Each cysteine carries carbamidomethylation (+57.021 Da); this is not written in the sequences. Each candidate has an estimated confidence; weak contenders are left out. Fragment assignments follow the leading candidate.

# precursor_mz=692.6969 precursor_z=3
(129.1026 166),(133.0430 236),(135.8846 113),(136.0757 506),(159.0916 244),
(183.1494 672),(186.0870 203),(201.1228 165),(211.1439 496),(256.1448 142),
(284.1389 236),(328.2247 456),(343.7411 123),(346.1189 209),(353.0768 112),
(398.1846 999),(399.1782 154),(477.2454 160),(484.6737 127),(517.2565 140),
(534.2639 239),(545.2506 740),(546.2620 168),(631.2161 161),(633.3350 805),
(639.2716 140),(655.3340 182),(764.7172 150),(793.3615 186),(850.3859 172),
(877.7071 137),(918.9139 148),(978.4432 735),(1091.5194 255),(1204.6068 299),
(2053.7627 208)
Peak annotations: [(328.22, "y(3)"), (477.25, "b(4)"), (534.26, "b(5)"), (633.34, "b(6)"), (793.36, "b(7)"), (850.39, "b(8)"), (978.44, "b(9)"), (1091.52, "b(10)"), (546.26, "b(10)^2"), (1204.61, "b(11)"), (346.12, "int. CGQ"), (545.25, "int. PWNF"), (133.04, "immonium C(cam)"), (159.09, "immonium W")]
Putative peptide: HEPIGVCGQIIPWNFPLV
Chance of being right: 0.99
PTMs: only the fixed ones | Mass error: +1.3 ppm | Cleavages seen: 9 of 17 | Species: Homo sapiens | Measured neutral mass: 2075.069 Da | Specificity: one end was not made by the enzyme | Order taken from the database: H1-I4, P12-F15, P16-V18

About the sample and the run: Sample origin: Homo sapiens. Conditions of this sample: material: lens fiber cells; extract: urea-insoluble fraction; lens region: outer nucleus. For digestion, trypsin was used. The measurements used Q Exactive as the mass spectrometer and HCD for fragmentation.